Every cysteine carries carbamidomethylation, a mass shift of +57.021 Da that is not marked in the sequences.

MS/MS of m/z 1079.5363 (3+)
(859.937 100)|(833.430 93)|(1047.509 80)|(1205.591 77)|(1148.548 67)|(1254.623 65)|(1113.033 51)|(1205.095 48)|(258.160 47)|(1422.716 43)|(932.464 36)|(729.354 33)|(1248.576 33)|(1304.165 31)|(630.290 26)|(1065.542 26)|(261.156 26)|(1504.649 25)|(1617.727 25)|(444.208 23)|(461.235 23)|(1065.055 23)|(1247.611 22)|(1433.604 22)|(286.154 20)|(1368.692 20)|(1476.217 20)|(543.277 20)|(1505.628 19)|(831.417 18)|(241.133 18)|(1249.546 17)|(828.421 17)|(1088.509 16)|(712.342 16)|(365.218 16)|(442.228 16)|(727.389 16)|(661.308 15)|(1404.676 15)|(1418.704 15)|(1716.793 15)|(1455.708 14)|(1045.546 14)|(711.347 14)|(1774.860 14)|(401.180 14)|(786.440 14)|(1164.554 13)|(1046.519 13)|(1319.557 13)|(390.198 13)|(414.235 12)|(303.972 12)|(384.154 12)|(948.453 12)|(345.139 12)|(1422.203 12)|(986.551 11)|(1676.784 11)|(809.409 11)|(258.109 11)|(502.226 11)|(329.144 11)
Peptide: WVDTQVVLAMPYDTPVPGYRN(+0.98)NVVNTMR - 0.75; else WVDTQVVLAMPYDTPVPGYRNN(+0.98)VVNTMR - 0.10; else WVDTQVVLAMPYDTPVPGYRNNVVN(+0.98)TMR - 0.10
Peak identities (first sequence): [(833.43, "y7"), (948.45, "y8"), (711.35, "y12++"), (809.41, "y14++"), (859.94, "y15++"), (1047.51, "y18++"), (1113.03, "y19++"), (1148.55, "y20++"), (1205.10, "y21++"), (1254.62, "y22++"), (1304.17, "y23++"), (1418.70, "y25++"), (1476.22, "y26++"), (286.15, "b2"), (401.18, "b3"), (502.23, "b4"), (630.29, "b5"), (729.35, "b6"), (828.42, "b7"), (1404.68, "y12-NH3"), (712.34, "b6-NH3"), (258.16, "a2"), (329.14, "int. N(+0.98)NV"), (345.14, "int. DTQ"), (414.24, "int. VVNT"), (444.21, "int. VDTQ"), (1205.59, "y21++ iso1")]

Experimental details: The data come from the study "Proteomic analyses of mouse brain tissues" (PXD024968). The analysed material came from Mus musculus. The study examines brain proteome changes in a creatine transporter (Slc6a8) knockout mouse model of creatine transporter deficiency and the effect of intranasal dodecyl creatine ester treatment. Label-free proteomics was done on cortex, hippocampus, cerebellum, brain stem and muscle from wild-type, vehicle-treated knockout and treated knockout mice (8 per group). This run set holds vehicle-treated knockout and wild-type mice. Proteins were cut into peptides with trypsin. Run on Q Exactive HF, fragmented with HCD.